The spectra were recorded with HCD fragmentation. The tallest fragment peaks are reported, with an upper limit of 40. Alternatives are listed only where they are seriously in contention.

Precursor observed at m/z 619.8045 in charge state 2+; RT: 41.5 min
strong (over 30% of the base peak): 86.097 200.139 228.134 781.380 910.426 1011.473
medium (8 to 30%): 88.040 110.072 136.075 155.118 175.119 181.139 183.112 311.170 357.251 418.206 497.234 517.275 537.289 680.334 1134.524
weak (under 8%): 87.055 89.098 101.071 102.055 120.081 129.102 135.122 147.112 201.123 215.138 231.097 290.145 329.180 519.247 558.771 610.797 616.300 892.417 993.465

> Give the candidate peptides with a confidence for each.
NLTETYVQDR, 0.99

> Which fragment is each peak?
86.097 (immonium L/I), 87.055 (a1), 88.040 (immonium D), 101.071 (immonium Q), 102.055 (immonium E), 136.075 (immonium Y), 175.119 (y1), 200.139 (a2), 215.138 (internal LT), 228.134 (b2), 231.097 (internal TE), 290.145 (y2), 311.170 (b3-H2O), 329.180 (b3), 418.206 (y3), 497.234 (y8-H2O²⁺), 517.275 (y4), 610.797 (precursor-H2O²⁺), 680.334 (y5), 781.380 (y6), 892.417 (y7-H2O), 910.426 (y7), 993.465 (y8-H2O), 1011.473 (y8)

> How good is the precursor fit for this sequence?
The computed m/z is 619.8042; the error is therefore +0.5 ppm.

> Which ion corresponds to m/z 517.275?
m/z 517.275 represents y4, namely the last 4 residues (VQDR), charge 1+.

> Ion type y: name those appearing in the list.
y1, y2, y3, y4, y5, y6, y7 and y8.